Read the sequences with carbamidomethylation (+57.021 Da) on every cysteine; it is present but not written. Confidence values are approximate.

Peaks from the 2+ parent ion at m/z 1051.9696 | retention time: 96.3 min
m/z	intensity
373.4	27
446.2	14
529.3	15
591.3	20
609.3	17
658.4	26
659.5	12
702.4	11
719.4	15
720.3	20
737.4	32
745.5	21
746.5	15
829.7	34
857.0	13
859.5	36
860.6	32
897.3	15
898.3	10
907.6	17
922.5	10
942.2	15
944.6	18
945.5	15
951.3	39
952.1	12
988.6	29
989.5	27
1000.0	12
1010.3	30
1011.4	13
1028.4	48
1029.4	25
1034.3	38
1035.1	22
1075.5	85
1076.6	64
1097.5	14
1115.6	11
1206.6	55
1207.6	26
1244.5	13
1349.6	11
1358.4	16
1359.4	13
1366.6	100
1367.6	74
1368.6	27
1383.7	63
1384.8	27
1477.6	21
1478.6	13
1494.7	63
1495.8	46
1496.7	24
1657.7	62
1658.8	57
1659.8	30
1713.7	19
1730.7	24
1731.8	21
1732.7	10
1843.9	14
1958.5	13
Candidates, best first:
1) SDSGVYQCMSENSEGVLLK - confident
Mods: only the fixed ones
Molecular formula: C86H139N23O34S2
Calculated monoisotopic mass: 2101.9296 Da
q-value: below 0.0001
Precursor neutral mass: 2101.925 Da
Interpreted peaks: 373.4 [y3] | 658.4 [y6] | 745.5 [y7] | 859.5 [y8] | 988.6 [y9] | 1075.5 [y10] | 1206.6 [y11] | 1366.6 [y12] | 1494.7 [y13] | 1657.7 [y14] | 829.7 [y14^2] | 907.6 [y16^2] | 951.3 [y17^2] | 446.2 [b5] | 609.3 [b6] | 737.4 [b7] | 897.3 [b8] | 1028.4 [b9] | 1244.5 [b11] | 1358.4 [b12] | 1730.7 [b16] | 1843.9 [b17] | 1349.6 [y12-NH3] | 1477.6 [y13-NH3] | 942.2 [y17-H2O^2] | 591.3 [b6-H2O] | 719.4 [b7-H2O] | 720.3 [b7-NH3] | 1010.3 [b9-H2O] | 1097.5 [b10-H2O] | 1713.7 [b16-NH3] | 529.3 [y5 or y10-H2O^2] | 659.5 [y6 13C] | 898.3 [b8 13C] | 1029.4 [b9 13C] | 1076.6 [y10 13C] | 1207.6 [y11 13C] | 1359.4 [b12 13C] | 1367.6 [y12 13C] | 1478.6 [y13-NH3 13C] | 1495.8 [y13 13C] | 1658.8 [y14 13C] | 1731.8 [b16 13C]

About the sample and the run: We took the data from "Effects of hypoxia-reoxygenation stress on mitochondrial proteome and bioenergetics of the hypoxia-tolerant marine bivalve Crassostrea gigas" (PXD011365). Taxon: Magallana gigas. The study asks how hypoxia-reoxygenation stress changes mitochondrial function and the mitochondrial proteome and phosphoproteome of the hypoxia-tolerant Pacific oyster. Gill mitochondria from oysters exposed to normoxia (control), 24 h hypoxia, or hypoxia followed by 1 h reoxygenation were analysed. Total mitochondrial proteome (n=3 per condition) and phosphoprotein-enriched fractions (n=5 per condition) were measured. Experimental condition: material: gill mitochondria; extract: phosphoprotein-enriched mitochondrial proteins. The sample was digested using trypsin. Fragmentation was done with CID. Expect fragment mass errors of up to 0.5 m/z.